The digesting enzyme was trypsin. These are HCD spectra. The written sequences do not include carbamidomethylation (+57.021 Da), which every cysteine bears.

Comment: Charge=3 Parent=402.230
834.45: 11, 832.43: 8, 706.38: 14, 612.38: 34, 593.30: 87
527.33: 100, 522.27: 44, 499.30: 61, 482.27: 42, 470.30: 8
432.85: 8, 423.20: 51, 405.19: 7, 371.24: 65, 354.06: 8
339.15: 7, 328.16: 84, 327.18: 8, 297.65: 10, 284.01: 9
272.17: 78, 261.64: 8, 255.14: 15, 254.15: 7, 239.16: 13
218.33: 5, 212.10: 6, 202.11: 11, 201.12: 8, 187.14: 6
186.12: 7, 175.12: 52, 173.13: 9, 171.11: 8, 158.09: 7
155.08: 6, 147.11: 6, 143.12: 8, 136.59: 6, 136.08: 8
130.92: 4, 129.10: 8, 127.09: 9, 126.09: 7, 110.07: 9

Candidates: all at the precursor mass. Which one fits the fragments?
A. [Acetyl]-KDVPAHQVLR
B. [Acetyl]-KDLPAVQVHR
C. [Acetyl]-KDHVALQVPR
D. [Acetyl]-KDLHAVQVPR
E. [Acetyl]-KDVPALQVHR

[Acetyl]-KDHVALQVPR, option C. Count the b and y ions that match: 2 for A, 2 for B, 15 for C, 9 for D and 2 for E.

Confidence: 99%
Assigned peaks: 110.07: immonium H | 136.59: y2++ | 143.12: a1+ | 158.09: y1-NH3+ | 171.11: b1+ | 175.12: y1+ | 186.12: y3++ | 212.10: b3++ | 255.14: y2-NH3+ | 261.64: b4++ | 272.17: y2+ | 371.24: y3+ | 405.19: b3-H2O+ | 423.20: b3+ | 482.27: y4-NH3+ | 499.30: y4+ | 522.27: b4+ | 593.30: b5+ | 612.38: y5+ | 706.38: b6+ | 834.45: b7+